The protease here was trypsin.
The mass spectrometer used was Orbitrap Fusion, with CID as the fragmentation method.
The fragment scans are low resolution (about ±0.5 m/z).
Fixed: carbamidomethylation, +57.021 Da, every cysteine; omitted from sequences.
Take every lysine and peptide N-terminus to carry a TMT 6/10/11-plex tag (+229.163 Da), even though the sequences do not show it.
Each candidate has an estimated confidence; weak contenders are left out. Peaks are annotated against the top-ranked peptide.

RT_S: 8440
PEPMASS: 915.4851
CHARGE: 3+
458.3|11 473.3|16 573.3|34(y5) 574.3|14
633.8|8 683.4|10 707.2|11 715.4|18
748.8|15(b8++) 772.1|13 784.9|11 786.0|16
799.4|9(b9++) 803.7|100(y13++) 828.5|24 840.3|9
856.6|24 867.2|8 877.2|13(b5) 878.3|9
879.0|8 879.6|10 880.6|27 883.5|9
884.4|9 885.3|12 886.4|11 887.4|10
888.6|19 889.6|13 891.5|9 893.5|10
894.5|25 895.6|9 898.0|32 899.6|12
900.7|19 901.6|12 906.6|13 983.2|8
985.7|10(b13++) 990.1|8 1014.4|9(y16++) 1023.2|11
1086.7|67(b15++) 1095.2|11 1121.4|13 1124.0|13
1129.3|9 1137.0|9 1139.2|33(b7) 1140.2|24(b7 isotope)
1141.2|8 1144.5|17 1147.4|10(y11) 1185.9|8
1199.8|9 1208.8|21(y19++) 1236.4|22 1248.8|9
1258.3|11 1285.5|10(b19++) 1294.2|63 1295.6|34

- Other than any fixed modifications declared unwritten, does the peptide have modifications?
  No, nothing to report.

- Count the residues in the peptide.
  It has 20 residues.

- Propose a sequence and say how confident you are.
  VEVCCFDKTGTLTSDSLVVR [firm]

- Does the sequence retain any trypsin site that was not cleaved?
  1, located after K8.

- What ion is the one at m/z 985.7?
  mz=985.7; ion=b13++; description=the first 13 residues (VEVCCFDKTGTLT), charge 2+

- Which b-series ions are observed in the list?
  b5, b7, b8, b9, b13, b15 and b19.

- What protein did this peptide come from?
  Endoplasmic reticulum transmembrane helix translocase (ATP13A1, Q9HD20), residues 527 to 546.